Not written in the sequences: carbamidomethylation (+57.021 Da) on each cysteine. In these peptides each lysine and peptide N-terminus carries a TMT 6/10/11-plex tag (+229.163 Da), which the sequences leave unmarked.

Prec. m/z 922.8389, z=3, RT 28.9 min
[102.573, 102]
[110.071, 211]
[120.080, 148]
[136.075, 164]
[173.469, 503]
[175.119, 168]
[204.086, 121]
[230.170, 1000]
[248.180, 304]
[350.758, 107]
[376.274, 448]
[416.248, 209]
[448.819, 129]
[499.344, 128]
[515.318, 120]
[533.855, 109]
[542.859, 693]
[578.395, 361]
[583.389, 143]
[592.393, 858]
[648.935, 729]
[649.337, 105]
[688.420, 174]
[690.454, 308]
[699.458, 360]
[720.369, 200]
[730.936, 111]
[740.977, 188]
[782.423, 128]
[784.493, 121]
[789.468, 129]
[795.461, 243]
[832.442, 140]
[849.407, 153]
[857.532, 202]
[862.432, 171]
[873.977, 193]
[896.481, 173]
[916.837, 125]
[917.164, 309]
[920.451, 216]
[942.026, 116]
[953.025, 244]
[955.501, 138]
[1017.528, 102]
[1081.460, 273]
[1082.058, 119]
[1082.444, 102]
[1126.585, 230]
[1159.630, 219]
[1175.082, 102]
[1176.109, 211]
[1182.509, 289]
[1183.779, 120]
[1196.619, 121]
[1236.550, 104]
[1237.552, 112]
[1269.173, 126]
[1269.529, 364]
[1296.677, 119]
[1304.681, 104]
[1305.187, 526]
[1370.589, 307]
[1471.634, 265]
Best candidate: LKPVTSVLTTSTCAEAIETMR
Chance of being right: 99%
Chemical formula: C113[13C]8H210N28[15N]2O38S2
Calculated mass: 2765.5073 Da
Explained intensity: 42%
Backbone bonds with an ion: 12 of 20
Source protein: Cystathionine beta-synthase (CTHT_0022050, G0S402)
Residues the ladder does not order: L1-K2, P3-V4, T10-C13, I17-M20
Ions assigned: 175.12 (y1), 649.34 (y5), 720.37 (y6), 849.41 (y7), 920.45 (y8), 350.76 (b2(2+)), 448.82 (b4(2+)), 499.34 (b5(2+)), 542.86 (b6(2+)), 1183.78 (b7), 592.39 (b7(2+)), 648.94 (b8(2+)), 699.46 (b9(2+)), 533.86 (b6-H2O(2+)), 583.39 (b7-H2O(2+)), 690.45 (b9-H2O(2+)), 740.98 (b10-H2O(2+)), 784.49 (b11-H2O(2+)), 916.84 (precursor-H2O(3+)), 917.16 (precursor-NH3(3+)), 230.17 (whole tag)

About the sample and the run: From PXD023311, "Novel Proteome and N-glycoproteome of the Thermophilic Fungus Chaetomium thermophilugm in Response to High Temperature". Source organism: Thermochaetoides thermophila. Sample conditions: strain: CGMCC 3.17990; material: mycelium; medium: CCM medium; time: 3 days growth; temperature: 30, 50 and 55 °C mixed in one TMT set; fraction: 10. The enzyme used for digestion was trypsin. The measurements used Q Exactive Plus as the mass spectrometer and HCD for fragmentation.